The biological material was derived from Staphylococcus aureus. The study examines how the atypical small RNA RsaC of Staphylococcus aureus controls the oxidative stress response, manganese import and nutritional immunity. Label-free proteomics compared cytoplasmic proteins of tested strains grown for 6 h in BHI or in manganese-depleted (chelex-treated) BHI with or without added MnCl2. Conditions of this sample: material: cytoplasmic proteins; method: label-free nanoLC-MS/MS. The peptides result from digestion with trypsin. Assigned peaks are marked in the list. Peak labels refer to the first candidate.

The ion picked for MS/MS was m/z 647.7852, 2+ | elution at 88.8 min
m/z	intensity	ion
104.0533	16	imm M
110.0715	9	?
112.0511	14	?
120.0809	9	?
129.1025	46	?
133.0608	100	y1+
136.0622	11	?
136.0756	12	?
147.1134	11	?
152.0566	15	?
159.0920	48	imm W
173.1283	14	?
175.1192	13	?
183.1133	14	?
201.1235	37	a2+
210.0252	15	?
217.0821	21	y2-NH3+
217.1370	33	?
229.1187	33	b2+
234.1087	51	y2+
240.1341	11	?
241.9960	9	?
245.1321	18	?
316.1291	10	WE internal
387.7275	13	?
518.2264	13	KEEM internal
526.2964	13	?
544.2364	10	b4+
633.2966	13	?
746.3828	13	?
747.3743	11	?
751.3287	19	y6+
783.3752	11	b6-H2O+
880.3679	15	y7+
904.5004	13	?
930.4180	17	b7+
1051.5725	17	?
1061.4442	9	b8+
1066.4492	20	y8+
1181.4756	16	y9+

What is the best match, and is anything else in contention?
{"IDWEKEEMTN": "99%"}

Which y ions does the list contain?
y1, y2, y6, y7, y8 and y9.

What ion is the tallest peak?
The ion y1+ accounts for m/z 133.0608: the last residue (N), charge 1+.